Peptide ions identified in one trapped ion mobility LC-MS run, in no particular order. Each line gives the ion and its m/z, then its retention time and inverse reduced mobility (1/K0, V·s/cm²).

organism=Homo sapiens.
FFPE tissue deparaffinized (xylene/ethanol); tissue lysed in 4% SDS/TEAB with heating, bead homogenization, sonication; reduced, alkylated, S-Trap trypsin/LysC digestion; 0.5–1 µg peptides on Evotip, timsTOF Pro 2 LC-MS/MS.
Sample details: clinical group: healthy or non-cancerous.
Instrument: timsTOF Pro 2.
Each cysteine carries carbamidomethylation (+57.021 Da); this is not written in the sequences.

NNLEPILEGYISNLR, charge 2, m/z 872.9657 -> 1/K0 1.098, RT 76.6 min
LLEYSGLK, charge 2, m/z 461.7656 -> 1/K0 0.822, RT 33.2 min
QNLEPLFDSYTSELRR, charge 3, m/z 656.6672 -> 1/K0 0.945, RT 62.4 min
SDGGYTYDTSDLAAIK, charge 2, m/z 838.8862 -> 1/K0 1.079, RT 46.4 min
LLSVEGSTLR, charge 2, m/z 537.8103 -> 1/K0 0.864, RT 32.9 min
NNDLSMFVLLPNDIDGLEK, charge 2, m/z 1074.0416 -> 1/K0 1.219, RT 83.6 min
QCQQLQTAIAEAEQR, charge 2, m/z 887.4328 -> 1/K0 1.097, RT 46.5 min
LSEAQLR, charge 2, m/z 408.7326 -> 1/K0 0.787, RT 16.0 min
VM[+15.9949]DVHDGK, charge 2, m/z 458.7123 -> 1/K0 0.800, RT 2.1 min
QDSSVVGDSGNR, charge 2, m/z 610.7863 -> 1/K0 0.904, RT 6.0 min
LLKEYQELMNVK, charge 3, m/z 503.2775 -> 1/K0 0.824, RT 48.1 min
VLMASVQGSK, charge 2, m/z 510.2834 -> 1/K0 0.845, RT 16.8 min
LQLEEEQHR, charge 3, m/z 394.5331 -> 1/K0 0.700, RT 10.5 min
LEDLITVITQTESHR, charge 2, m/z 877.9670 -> 1/K0 1.142, RT 68.9 min
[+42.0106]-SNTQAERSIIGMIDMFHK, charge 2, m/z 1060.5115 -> 1/K0 1.268, RT 78.7 min
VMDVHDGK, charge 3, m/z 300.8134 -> 1/K0 0.711, RT 4.9 min
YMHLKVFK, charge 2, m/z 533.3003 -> 1/K0 0.897, RT 22.2 min
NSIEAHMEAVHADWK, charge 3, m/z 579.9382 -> 1/K0 0.854, RT 35.2 min
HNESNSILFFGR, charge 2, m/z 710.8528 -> 1/K0 0.975, RT 48.8 min
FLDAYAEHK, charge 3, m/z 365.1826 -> 1/K0 0.720, RT 20.5 min
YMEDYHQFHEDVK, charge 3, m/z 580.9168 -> 1/K0 0.846, RT 23.7 min
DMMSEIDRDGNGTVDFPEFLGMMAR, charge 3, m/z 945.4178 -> 1/K0 0.976, RT 85.2 min
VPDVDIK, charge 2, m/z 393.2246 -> 1/K0 0.736, RT 20.1 min
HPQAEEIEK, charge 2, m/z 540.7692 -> 1/K0 0.861, RT 5.2 min
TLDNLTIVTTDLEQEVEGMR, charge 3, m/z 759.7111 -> 1/K0 0.927, RT 85.8 min
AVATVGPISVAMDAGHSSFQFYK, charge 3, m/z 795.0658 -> 1/K0 0.960, RT 67.8 min
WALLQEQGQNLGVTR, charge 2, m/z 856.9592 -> 1/K0 1.092, RT 57.0 min
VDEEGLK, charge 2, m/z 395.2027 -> 1/K0 0.740, RT 7.3 min
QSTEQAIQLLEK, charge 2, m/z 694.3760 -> 1/K0 0.994, RT 46.0 min